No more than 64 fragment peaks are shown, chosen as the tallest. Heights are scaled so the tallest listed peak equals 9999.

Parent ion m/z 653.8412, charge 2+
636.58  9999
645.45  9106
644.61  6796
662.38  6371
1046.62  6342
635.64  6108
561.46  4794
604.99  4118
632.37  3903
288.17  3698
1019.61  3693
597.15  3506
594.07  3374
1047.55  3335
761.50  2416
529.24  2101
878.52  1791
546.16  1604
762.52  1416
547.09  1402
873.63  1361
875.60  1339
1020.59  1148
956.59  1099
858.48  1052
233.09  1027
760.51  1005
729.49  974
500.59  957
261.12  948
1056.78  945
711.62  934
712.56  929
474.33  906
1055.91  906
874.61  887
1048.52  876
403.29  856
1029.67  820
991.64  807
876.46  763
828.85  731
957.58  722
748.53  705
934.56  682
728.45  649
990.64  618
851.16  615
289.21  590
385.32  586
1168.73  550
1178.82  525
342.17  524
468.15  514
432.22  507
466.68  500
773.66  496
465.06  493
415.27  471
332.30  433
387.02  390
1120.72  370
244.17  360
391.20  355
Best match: IFGNNVTSADIR (confidence 99%)
Monoisotopic mass: 1305.6677 Da
Intensity explained: 44%
Backbone bonds with an ion: 8 of 11
Neutral mass: 1305.668 Da
Residues the ladder does not order: I1-F2, G3-N4, I11-R12
Assigned peaks: 261.12 -> b2 | 288.17 -> y2 | 385.32 -> y3-H2O | 403.29 -> y3 | 415.27 -> b4-NH3 | 432.22 -> b4 | 474.33 -> y4 | 529.24 -> b5-NH3 | 561.46 -> y5 | 644.61 -> precursor-H2O^2+ | 662.38 -> y6 | 728.45 -> b7-H2O | 729.49 -> b7-NH3 | 761.50 -> y7 | 762.52 -> y7 iso1 | 858.48 -> y8-NH3 | 875.60 -> y8 | 876.46 -> y8 iso1 | 1019.61 -> b10 | 1020.59 -> b10 iso1 | 1029.67 -> y10-NH3 | 1046.62 -> y10 | 1047.55 -> y10 iso1

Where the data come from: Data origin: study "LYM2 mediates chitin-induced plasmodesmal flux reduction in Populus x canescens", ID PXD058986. The sample derives from Populus tremula x Populus alba. Sample conditions: strain: INRA 717-1B4; material: leaf; extract: chitin bead affinity pull-down, SDS-PAGE gel slice in-gel tryptic digest. Protein digestion was performed with trypsin. The instrument was LTQ Orbitrap Velos. Fragments were measured at unit resolution, so match them within 0.5 m/z.